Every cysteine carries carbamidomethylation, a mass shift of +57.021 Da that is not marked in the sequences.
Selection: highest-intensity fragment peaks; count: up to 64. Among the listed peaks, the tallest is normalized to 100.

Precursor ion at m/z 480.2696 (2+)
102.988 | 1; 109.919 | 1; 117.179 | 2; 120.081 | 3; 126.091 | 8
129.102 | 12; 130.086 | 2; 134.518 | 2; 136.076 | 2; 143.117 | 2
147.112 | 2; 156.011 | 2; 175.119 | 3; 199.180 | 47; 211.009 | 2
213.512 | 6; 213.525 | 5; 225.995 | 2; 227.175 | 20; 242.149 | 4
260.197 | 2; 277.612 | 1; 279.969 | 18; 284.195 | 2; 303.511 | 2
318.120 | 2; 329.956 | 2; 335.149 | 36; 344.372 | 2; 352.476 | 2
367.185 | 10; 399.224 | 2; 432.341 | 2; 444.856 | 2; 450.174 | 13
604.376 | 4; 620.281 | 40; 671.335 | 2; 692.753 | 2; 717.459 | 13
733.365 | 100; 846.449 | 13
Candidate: LIIK(ac)DCR
How sure: 0.99
Modified residues: acetylation on K4
Source protein: Titin (Ttn, A2ASS6)
Position in protein: 14668-14674
Precursor neutral mass: 958.525 Da
Ion assignments: 126.091 -> K(ac)-NH3 immonium | 143.117 -> K(ac) immonium | 175.119 -> y1 | 199.180 -> a2 | 227.175 -> b2 | 284.195 -> int. IK(ac) | 318.120 -> y2-NH3 | 335.149 -> y2 | 367.185 -> y5 2+ | 399.224 -> int. IK(ac)D | 450.174 -> y3 | 620.281 -> y4 | 733.365 -> y5 | 846.449 -> y6

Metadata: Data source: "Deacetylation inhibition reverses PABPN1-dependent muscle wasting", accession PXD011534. The biological source of the sample is Mus musculus. Muscle protein reduced (DTT), alkylated (IAA), trypsin-digested; acetyl-lysine peptides enriched with PTMScan immunoaffinity beads, C18 cleanup; one-hour gradient on Q Exactive HF, technical duplicates. Conditions of this sample: genotype: PABPN1 knockdown (shRNA); extract: acetyl-lysine peptide enrichment. Protease used: trypsin.